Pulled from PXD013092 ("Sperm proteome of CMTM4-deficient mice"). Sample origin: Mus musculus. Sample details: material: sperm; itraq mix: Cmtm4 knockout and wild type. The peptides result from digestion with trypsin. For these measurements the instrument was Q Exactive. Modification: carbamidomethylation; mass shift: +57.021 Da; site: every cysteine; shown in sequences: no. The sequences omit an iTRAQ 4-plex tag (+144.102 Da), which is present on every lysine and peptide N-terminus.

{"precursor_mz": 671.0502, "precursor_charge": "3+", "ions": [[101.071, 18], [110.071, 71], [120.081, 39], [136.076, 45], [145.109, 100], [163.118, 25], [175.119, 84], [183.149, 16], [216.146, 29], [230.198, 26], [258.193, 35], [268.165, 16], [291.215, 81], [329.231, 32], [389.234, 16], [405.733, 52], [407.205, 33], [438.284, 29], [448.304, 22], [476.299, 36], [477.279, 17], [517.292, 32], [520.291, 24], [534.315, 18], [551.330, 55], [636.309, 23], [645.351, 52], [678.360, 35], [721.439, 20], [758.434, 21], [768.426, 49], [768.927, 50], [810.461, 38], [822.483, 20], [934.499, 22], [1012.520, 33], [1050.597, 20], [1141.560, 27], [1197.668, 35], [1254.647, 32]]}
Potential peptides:
#1 ALFPLGLGHAAEYVRPR (90%)
Mods: only the fixed ones | Error: +0.1 ppm | Intensity explained: 40% | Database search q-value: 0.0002 | Observed mass: 2010.129 Da | Order taken from the database: P4-P16
Annotation:
  145.109 whole tag
  175.119 y1
  110.071 immonium H
  768.927 y14²⁺ iso1
  768.426 y14²⁺
  136.076 immonium Y
  120.081 immonium F
  476.299 b3
  329.231 b2
  216.146 b1
  448.304 a3
  268.165 internal PLG